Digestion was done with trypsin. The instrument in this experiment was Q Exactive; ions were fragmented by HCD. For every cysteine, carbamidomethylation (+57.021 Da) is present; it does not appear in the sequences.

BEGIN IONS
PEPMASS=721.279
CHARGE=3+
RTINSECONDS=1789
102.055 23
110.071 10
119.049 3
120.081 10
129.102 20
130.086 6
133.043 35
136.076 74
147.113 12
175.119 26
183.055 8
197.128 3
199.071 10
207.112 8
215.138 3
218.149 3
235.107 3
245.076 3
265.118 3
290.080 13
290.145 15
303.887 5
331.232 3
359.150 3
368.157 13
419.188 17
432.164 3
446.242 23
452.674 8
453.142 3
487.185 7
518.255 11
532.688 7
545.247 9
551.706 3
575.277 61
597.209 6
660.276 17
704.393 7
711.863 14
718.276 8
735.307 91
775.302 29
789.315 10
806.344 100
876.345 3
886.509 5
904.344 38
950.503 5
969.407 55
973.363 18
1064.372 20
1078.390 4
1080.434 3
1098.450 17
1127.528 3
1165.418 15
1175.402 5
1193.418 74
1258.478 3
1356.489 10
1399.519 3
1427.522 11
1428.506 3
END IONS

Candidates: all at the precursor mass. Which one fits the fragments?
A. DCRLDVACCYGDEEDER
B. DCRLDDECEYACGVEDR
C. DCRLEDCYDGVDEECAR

Choose B, DCRLDDECEYACGVEDR. Matched fragment ions of the b and y series: 5 for A, 23 for B and 4 for C.

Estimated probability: 99%
Ion assignments:
- immonium E, 102.055
- immonium C(cam), 133.043
- immonium Y, 136.076
- y1, 175.119
- int YA-CO, 207.112
- int YA, 235.107
- int DE, 245.076
- int EC, 290.080
- y2, 290.145
- y6-H2O++, 359.150
- y6++, 368.157
- y3, 419.188
- b3, 432.164
- b7++, 452.674
- int CEY, 453.142
- y4, 518.255
- b8++, 532.688
- b4, 545.247
- y5, 575.277
- b9++, 597.209
- b5, 660.276
- y6-NH3, 718.276
- y6, 735.307
- b6, 775.302
- y7-NH3, 789.315
- y7, 806.344
- a7, 876.345
- b7, 904.344
- y8, 969.407
- b8, 1064.372
- y9-H2O, 1080.434
- y9, 1098.450
- a9, 1165.418
- b9-H2O, 1175.402
- b9, 1193.418
- y10, 1258.478
- b10, 1356.489
- a11, 1399.519
- b11, 1427.522